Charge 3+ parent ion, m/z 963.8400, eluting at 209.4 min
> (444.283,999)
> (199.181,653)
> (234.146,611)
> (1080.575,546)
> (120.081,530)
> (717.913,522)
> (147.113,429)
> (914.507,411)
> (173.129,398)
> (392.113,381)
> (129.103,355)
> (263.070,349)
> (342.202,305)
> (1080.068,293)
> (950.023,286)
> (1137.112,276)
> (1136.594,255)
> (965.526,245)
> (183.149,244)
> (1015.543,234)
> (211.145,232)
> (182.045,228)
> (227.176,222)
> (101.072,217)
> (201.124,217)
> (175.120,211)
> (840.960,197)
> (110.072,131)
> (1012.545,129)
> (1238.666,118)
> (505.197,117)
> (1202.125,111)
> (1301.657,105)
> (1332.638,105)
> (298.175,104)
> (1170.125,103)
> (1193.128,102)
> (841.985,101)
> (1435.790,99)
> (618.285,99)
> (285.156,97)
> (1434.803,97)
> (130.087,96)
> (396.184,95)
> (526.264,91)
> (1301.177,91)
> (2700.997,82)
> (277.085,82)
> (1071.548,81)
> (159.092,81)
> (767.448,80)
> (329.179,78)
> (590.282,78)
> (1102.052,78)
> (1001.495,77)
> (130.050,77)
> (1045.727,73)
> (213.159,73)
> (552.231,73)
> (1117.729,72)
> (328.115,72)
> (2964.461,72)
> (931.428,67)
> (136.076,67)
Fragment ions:
| m/z | ion |
|---|---|
| 120.081 | immonium F |
| 129.103 | y1-H2O |
| 130.087 | y1-NH3 |
| 147.113 | y1 |
| 173.129 | internal IS-CO |
| 183.149 | internal PI-CO |
| 199.181 | a2 |
| 201.124 | internal IS |
| 211.145 | internal PI |
| 227.176 | b2 |
| 234.146 | y2 |
| 263.070 | internal DM[+15.9949] |
| 277.085 | internal M[+15.9949]E |
| 298.175 | internal PIS |
| 342.202 | b3 |
| 392.113 | internal DM[+15.9949]E |
| 444.283 | y4 |
| 505.197 | internal LDM[+15.9949]E |
| 590.282 | a5 |
| 618.285 | b5 |
| 717.913 | y14 2+ |
| 767.448 | y15 2+ |
| 840.960 | y16 2+ |
| 914.507 | y17 2+ |
| 950.023 | y18 2+ |
| 1015.543 | y19 2+ |
| 1071.548 | y20-NH3 2+ |
| 1080.068 | y20 2+ |
| 1080.575 | y20 2+ isotope |
| 1136.594 | y21 2+ |
| 1434.803 | y14 |
Candidate sequences:
  LLDM[+15.9949]ELEMAFFVGPGNRLGEPIPISK | very high, 99%
Modified residues: oxidation on M4; Calculated monoisotopic mass: 2888.4816 Da; Error: +5.7 ppm; Intensity explained: 72%; Cleavages seen: 13 of 25; Protein: Fumarylacetoacetase (FAH, P16930); Organism: Homo sapiens; Observed mass: 2888.498 Da

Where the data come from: The sample under study is from Homo sapiens. Digestion was done with trypsin. Fragmentation used: HCD.